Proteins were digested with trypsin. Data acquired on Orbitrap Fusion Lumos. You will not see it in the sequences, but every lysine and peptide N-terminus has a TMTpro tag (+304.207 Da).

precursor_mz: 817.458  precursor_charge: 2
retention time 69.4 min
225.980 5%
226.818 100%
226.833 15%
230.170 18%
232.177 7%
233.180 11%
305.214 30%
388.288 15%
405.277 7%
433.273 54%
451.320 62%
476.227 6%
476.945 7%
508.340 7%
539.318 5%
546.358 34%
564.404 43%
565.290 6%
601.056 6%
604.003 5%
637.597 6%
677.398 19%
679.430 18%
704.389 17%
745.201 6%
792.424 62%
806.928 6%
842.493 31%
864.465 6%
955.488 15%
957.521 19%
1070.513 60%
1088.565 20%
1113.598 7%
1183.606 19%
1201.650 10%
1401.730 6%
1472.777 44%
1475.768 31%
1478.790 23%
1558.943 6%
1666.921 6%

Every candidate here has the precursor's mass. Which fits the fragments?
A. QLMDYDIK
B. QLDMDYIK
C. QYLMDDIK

The answer is A, QLMDYDIK. Number of matched b and y ions: 14 for A, 10 for B and 8 for C.

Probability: 0.99
Peak labels: [(451.320, "y1"), (564.404, "y2"), (679.430, "y3"), (842.493, "y4"), (957.521, "y5"), (1088.565, "y6"), (1201.650, "y7"), (433.273, "b1"), (546.358, "b2"), (677.398, "b3"), (792.424, "b4"), (955.488, "b5"), (1070.513, "b6"), (1183.606, "b7"), (405.277, "a1"), (305.214, "tag ion")]